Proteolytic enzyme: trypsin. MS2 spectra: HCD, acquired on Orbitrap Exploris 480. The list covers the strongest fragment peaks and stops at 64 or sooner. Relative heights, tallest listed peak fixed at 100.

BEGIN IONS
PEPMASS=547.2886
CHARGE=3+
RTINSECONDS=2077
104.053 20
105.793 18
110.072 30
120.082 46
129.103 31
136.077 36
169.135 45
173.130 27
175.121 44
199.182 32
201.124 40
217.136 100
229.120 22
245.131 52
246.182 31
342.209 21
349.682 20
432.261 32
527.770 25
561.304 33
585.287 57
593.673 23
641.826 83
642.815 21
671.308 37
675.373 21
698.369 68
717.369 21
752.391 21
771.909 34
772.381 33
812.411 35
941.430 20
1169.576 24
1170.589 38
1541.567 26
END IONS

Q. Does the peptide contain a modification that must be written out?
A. No modifications to list.

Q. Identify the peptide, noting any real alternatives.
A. PFLIDLENHEASVR (confidence 99%)

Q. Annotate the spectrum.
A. immonium H (110.072); immonium F (120.082); y1 (175.121); int(ID-CO) (201.124); a2 (217.136); int(ID) (229.120); b2 (245.131); int(LID) (342.209); y6^2 (349.682); y4 (432.261); y9^2 (527.770); y5 (561.304); y10^2 (585.287); y11^2 (641.826); y6 (698.369); y13^2 (771.909); y7 (812.411); y10 (1169.576)